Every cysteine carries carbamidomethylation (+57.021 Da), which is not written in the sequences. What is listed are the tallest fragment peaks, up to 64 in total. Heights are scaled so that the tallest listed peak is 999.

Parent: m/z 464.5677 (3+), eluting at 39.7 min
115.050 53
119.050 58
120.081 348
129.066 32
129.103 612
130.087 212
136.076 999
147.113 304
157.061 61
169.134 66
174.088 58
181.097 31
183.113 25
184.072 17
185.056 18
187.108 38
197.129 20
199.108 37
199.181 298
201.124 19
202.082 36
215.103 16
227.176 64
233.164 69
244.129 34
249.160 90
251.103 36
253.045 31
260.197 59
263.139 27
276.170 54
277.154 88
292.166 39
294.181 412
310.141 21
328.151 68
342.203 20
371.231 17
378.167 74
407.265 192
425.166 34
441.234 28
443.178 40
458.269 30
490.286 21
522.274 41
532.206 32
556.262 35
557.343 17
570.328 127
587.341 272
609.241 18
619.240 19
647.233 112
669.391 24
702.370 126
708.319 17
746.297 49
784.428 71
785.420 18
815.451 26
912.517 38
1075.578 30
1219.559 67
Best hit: NSDYKDVYLFK
Match confidence: almost certain, 99%
Formula: C65H94N14O20; Precursor mass error: +3.1 ppm; Share of listed intensity explained: 64%; Backbone bonds with an ion: 9 of 10; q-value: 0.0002; Source protein: Lipoprotein (TPE_2711, S6A292)
Assignments:
* 120.081 = imm(F)
* 129.103 = y1-H2O
* 130.087 = y1-NH3
* 136.076 = imm(Y)
* 147.113 = y1
* 174.088 = a2
* 184.072 = b2-H2O
* 185.056 = b2-NH3
* 187.108 = int. DV-CO
* 202.082 = b2
* 215.103 = int. DV
* 244.129 = int. KD
* 263.139 = int. VY
* 276.170 = y2-H2O
* 277.154 = y2-NH3
* 292.166 = int. YK
* 294.181 = y2
* 378.167 = int. DVY
* 407.265 = y3
* 570.328 = y4
* 669.391 = y5
* 784.428 = y6
* 912.517 = y7
* 1075.578 = y8
Another precursor seems to contribute: LLDPTELK, charge 2, m/z 464.77; its peaks: b2 227.176, y2 260.197, b3 342.203, y4 490.286, y5 587.341, y6 702.370, y7 815.451

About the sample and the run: Conditions of this sample: organism: Treponema pedis; material: cell pellet. Proteolytic enzyme: trypsin. Data acquired on Q Exactive.